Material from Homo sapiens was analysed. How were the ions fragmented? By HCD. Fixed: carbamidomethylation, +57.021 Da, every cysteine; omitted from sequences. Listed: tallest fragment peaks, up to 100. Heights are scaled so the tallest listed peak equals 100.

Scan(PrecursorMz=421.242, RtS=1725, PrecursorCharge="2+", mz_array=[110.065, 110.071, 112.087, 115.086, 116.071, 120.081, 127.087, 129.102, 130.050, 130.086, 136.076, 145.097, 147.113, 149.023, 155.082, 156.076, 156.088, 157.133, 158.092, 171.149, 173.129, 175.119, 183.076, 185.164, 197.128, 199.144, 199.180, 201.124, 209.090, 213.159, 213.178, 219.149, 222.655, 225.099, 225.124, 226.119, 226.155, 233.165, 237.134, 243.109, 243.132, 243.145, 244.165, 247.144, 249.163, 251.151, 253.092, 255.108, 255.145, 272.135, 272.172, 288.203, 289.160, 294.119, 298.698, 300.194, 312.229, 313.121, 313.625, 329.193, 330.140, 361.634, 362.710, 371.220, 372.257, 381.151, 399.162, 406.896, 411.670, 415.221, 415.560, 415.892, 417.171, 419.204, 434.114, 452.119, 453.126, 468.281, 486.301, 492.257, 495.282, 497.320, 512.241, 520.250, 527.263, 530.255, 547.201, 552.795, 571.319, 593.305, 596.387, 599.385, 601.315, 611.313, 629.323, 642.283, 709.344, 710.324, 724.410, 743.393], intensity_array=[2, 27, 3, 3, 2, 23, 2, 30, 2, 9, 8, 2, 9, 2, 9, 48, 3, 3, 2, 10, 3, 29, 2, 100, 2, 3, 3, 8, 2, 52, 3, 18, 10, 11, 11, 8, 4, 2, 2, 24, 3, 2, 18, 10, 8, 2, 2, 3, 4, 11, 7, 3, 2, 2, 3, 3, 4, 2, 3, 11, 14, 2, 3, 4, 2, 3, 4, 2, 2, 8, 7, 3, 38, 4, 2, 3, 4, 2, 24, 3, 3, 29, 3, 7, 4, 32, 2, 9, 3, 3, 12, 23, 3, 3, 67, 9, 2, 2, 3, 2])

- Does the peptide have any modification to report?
  No reportable modification.

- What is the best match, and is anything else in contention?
  VIVLSSSH (prob. 0.99)

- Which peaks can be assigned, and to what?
  m/z 156.076: y_1
m/z 243.109: y_2
m/z 330.140: y_3
m/z 417.171: y_4
m/z 209.090: y_4++
m/z 530.255: y_5
m/z 629.323: y_6
m/z 213.159: b_2
m/z 312.229: b_3
m/z 225.099: y_2-H2O
m/z 399.162: y_4-H2O
m/z 512.241: y_5-H2O
m/z 611.313: y_6-H2O
m/z 185.164: a_2
m/z 173.129: LS-CO internal
m/z 201.124: LS internal
m/z 300.194: VLS internal
m/z 110.071: imm(H)

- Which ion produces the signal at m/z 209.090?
  m/z 209.090, ion y_4++, the last 4 residues (SSSH), charge 2+.

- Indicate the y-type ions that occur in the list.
  y1, y2, y3, y4, y5 and y6.

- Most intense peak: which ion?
  m/z 185.164 is identified as a_2, representing the first 2 residues (VI), charge 1+, minus CO.

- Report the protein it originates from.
  Proteasome assembly chaperone 2 (PSMG2, Q969U7), residues 118 to 125.